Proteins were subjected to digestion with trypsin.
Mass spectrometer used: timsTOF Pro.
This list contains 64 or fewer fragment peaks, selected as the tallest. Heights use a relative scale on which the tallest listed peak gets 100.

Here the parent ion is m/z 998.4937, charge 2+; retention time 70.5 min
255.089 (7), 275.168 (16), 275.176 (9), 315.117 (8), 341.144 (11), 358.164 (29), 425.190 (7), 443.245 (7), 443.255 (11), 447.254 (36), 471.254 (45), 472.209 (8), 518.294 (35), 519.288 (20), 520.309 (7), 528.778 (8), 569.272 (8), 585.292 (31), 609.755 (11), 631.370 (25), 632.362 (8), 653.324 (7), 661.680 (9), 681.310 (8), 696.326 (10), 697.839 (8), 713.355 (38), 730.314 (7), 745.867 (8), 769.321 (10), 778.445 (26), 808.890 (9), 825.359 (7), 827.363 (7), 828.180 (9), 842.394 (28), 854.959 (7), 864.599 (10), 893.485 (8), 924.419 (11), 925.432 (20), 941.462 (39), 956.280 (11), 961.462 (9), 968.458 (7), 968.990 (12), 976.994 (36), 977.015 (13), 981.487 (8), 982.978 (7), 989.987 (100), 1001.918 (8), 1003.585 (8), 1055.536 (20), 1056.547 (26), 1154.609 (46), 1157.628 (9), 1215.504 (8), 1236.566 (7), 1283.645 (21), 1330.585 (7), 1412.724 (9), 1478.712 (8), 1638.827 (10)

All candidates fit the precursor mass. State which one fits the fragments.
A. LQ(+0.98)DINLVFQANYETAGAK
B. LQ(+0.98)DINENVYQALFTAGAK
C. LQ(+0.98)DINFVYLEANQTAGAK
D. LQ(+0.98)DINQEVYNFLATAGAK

D fits best.

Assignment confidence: probable
Marked peaks: 275.168 -> y3 +GAK | 447.254 -> y5 +TA | 518.294 -> y6 +A | 631.370 -> y7 +L | 778.445 -> y8 +F | 1055.536 -> y10 +YN | 1154.609 -> y11 +V | 1283.645 -> y12 +E | 1638.827 -> y15 +INQ | 358.164 -> b3 +LQ(+0.98)D | 471.254 -> b4 +I | 585.292 -> b5 +N | 713.355 -> b6 +Q | 842.394 -> b7 +E | 941.462 -> b8 +V | 1478.712 -> b12 | 697.839 -> y13-NH3++ | 696.326 -> b6-NH3 | 825.359 -> b7-NH3 | 924.419 -> b8-NH3 | 989.987 -> precursor-NH3++ | 1056.547 -> y10 isotope